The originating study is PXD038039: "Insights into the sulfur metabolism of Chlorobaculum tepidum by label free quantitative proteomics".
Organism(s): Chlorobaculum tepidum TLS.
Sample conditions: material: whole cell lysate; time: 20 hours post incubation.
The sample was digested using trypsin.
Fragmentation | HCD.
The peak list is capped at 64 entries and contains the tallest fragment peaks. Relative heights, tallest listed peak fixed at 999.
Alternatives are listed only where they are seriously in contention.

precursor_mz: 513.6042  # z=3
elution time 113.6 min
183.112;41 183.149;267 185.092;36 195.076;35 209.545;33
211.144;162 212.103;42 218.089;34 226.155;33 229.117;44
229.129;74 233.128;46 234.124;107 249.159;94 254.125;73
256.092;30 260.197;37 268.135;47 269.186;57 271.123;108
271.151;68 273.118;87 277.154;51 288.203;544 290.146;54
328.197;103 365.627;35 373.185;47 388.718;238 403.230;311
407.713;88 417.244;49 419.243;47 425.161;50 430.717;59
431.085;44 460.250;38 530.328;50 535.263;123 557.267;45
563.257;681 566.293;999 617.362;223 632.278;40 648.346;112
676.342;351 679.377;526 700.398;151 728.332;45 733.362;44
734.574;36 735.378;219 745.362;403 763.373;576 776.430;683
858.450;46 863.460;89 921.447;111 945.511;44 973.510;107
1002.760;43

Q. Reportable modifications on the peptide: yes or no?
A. None to report.

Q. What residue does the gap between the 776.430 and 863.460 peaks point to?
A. The distance between the peaks is 87.030, which fits the residue mass of serine (S), 87.032.

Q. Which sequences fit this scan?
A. NRYELSPLYIDR (near certain)

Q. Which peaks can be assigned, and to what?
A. 290.146 y_2, 403.230 y_3, 566.293 y_4, 679.377 y_5, 776.430 y_6, 388.718 y_6 2+, 863.460 y_7, 271.151 b_2, 563.257 b_4, 676.342 b_5, 763.373 b_6, 430.717 b_7 2+, 973.510 b_8, 273.118 y_2-NH3, 254.125 b_2-NH3, 745.362 b_6-H2O, 373.185 b_6-H2O 2+, 535.263 a_4, 648.346 a_5, 735.378 a_6, 945.511 a_8, 183.149 PL-CO internal, 185.092 SP internal, 211.144 PL internal, 229.117 ID internal, 249.159 LY-CO internal, 277.154 LY internal

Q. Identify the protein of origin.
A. D-alanine--D-alanine ligase (ddl, Q8KCR8), residues 34 to 45.

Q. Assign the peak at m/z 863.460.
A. That's y_7 at m/z 863.460, in other words the last 7 residues (SPLYIDR), charge 1+.